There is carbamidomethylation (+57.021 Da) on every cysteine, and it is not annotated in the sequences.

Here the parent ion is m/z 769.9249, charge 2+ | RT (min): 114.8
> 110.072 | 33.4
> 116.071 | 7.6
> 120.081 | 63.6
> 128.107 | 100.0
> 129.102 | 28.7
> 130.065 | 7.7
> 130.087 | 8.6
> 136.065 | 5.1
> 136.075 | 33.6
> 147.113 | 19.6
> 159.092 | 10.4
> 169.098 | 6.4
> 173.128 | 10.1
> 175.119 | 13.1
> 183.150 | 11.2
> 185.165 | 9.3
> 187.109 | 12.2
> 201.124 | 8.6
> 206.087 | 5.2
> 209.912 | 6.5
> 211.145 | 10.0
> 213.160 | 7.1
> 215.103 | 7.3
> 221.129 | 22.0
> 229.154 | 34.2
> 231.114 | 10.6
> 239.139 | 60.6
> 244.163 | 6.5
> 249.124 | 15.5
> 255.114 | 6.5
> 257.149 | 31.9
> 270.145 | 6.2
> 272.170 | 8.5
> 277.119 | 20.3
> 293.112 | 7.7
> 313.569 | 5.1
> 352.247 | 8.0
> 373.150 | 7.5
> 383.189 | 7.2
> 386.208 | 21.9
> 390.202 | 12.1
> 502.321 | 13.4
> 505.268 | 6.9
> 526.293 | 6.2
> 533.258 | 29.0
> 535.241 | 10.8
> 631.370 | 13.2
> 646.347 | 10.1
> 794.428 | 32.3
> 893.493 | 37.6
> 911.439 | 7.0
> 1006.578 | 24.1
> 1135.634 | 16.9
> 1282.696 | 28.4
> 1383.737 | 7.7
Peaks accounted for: 147.11 y1+ +K; 502.32 y4+ +ELL; 631.37 y5+ +E; 794.43 y6+ +Y; 893.49 y7+ +V; 1006.58 y8+ +L; 1135.63 y9+ +E; 1282.70 y10+ +F; 1383.74 y11+ +T; 257.15 b2+ +(+42.01)-IT; 533.26 b4+ +FE; 646.35 b5+ +L; 129.10 y1-H2O+; 130.09 y1-NH3+; 239.14 b2-H2O+; 386.21 b3-H2O+; 128.11 a1+; 229.15 a2+; 505.27 a4+; 185.17 internal-LV-CO; 213.16 internal-LV; 221.13 internal-TF-CO; 231.11 internal-TF-H2O; 249.12 internal-TF; 277.12 internal-FE; 293.11 internal-YE; 390.20 internal-FEL; 535.24 internal-YEEL; 120.08 imm F; 136.08 imm Y
Sequence: (+42.01)-ITFELVYEELLK
Posterior probability: 85%
Modifications: acetylation on the N-terminus | Formula: C74H115N13O22 | Theoretical neutral mass: 1537.8280 Da | Backbone bonds with an ion: 9 of 11 | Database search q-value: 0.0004 | Source protein: Inter-alpha-trypsin inhibitor heavy chain H4 (ITIH4, Q14624) | Organism: Homo sapiens | Order not shown by the fragments: E9-L11

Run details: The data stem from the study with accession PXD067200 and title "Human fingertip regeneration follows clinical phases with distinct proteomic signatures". The sample was sourced from Homo sapiens. Conditions of this sample: material: wound fluid; clinical group: fingertip amputation wound; treatment: silicone finger cap. Cleavage enzyme: trypsin. Recorded on Q Exactive HF.